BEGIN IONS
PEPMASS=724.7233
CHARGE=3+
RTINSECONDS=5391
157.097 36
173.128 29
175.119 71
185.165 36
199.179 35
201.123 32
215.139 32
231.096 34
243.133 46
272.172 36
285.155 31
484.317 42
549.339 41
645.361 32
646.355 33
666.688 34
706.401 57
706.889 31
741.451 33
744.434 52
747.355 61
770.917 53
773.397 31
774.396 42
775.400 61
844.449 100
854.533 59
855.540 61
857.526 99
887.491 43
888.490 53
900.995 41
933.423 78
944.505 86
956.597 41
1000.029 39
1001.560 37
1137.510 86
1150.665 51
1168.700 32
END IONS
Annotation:
175.119  y1 +R
744.434  y6
857.526  y7 +L
956.597  y8 +V
1150.665  y10 +GH
706.401  y12^2 +NF
770.917  y13^2 +E
844.449  y14^2 +F
900.995  y15^2 +L
944.505  y16^2 +S
157.097  b2 +GV
285.155  b3 +Q
1000.029  y17-NH3^2
Potential peptides: {"GVQSLFENFGHVLQQVLTR": 0.99}
Formula: C98H154N28O28
Calculated monoisotopic mass: 2171.1487 Da
Precursor mass error: -0.3 ppm
Intensity explained: 39%
Bond coverage: 11 of 18
Taxon: Nasonia vitripennis

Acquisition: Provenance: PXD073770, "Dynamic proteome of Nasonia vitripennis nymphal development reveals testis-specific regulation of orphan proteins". The sample comes from Nasonia vitripennis. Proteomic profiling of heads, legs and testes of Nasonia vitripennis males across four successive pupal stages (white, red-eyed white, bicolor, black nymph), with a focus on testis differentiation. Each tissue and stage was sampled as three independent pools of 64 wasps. The enzyme used for digestion was trypsin. Instrument | Q Exactive HF.